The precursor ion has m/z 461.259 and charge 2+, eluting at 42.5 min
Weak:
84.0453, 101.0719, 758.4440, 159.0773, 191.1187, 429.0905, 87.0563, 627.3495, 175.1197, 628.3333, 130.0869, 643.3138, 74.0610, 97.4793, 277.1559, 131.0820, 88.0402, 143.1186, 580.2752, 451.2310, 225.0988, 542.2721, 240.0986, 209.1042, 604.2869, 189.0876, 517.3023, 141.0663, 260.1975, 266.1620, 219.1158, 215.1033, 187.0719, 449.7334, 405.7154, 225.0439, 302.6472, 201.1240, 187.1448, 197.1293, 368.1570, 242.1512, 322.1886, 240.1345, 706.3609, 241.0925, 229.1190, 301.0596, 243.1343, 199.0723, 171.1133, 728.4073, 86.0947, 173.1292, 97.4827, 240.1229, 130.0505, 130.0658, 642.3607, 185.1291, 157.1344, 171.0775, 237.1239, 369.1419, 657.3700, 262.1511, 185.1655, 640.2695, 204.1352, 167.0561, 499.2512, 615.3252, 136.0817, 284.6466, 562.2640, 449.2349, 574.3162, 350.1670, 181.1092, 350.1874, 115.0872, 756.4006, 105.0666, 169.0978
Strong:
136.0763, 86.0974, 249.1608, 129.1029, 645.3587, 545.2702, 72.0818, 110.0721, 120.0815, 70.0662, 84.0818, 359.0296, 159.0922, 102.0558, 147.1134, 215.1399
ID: YLQQELK
P(correct): 0.25
Runners-up: YLQAEAVK - 0.25; YIEQQIK - 0.20; YIQELQK - 0.10
More than one sequence is compatible with the scan.
Observed mass: 920.503 Da
Peak identities, assuming the first:
m/z 84.0453: immonium E-H2O
m/z 84.0818: immonium K-NH3
m/z 86.0974: immonium L/I
m/z 101.0719: immonium Q
m/z 102.0558: immonium E
m/z 129.1029: y1-H2O
m/z 130.0869: y1-NH3
m/z 136.0763: immonium Y
m/z 147.1134: y1
m/z 249.1608: a2
m/z 260.1975: y2
m/z 277.1559: b2
m/z 499.2512: int. LQQE
m/z 517.3023: y4
m/z 627.3495: y5-H2O
m/z 628.3333: y5-NH3
m/z 645.3587: y5
m/z 758.4440: y6

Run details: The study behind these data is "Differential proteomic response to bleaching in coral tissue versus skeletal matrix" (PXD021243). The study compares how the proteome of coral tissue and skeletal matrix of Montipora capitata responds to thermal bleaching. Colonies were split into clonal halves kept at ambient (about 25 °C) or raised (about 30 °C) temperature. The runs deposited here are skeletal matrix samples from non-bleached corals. Peptides were generated by digestion with trypsin. Recorded with HCD fragmentation (instrument: Q Exactive).